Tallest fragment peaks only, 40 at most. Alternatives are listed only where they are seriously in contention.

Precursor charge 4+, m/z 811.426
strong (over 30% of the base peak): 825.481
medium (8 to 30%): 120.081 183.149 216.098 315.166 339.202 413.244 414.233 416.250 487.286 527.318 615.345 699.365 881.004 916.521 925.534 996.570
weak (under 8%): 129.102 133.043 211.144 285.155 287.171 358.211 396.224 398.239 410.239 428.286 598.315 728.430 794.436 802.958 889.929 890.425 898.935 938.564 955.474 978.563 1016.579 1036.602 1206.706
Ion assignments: 416.250: y4 | 487.286: y5 | 615.345: y6 | 728.430: y7 | 825.481: y8 | 413.244: y8++ | 938.564: y9 | 216.098: b3 | 315.166: b4 | 414.233: b5 | 527.318: b6 | 699.365: b8 | 925.534: b10 | 996.570: b11 | 1206.706: b13 | 129.102: y1-H2O | 398.239: y4-H2O | 598.315: y6-NH3 | 396.224: b5-H2O | 794.436: b9-H2O | 978.563: b11-H2O | 287.171: a4 | 183.149: int(PI-CO) | 211.144: int(PI) | 339.202: int(PIQ) | 358.211: int(PIF) | 410.239: int(PIQA) | 120.081: F immonium | 133.043: C(cam) immonium
Ranked matches:
1) TGGVVIGDIIAPIFFNTAEDGGC[Carbamidomethyl]IPIQAPTAK: 90%
Formula: C146H232N36O45S; Calculated mass: 3241.6693 Da; Bond coverage: 14 of 31; Measured neutral mass: 3241.675 Da; Order taken from the database: T1-G3, G7-D8, P12-I13, F14-C23, P29-K32

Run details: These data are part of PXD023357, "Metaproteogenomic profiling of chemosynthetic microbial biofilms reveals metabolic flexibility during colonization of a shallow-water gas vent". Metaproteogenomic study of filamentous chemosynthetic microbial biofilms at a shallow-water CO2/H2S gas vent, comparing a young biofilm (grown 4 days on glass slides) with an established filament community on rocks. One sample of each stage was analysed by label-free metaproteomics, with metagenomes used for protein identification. The proteins were cleaved with trypsin.